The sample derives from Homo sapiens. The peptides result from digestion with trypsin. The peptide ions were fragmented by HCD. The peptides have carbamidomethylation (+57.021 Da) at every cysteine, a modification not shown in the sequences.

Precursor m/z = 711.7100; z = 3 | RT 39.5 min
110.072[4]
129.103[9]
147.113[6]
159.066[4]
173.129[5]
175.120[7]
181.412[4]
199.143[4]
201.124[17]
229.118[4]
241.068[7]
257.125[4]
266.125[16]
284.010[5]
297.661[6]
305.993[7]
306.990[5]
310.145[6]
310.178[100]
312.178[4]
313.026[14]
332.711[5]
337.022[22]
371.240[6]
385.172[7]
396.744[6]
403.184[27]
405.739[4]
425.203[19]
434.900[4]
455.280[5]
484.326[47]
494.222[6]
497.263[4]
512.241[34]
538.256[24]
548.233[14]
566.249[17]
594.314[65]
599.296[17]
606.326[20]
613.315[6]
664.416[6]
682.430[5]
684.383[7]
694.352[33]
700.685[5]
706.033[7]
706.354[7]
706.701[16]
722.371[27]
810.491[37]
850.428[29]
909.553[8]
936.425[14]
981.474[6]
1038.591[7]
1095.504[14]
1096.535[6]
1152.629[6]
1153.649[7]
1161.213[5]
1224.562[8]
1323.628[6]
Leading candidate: RTILPTQVENMQQPNAHR - very high
Formula: C89H149N31O28S | Precursor error: +8.1 ppm | Explained intensity: 38% | From protein: Single-strand DNA endonuclease ASTE1 (ASTE1, Q2TB18)
Ion assignments: 594.314 y5, 484.326 b4, 810.491 b7, 850.428 y7, 722.371 y6, 1095.504 y9, 909.553 b8, 1224.562 y10, 1038.591 b9, 706.033 prec-NH3+++, 175.120 y1, 1152.629 b10, 371.240 b3, 1323.628 y11, 981.474 y8, 664.416 b6-H2O, 396.744 b7-H2O++, 297.661 y5++, 455.280 b8++, 332.711 b6-H2O++, 682.430 b6, 312.178 y2, 405.739 b7++, 497.263 y4, 110.072 immonium H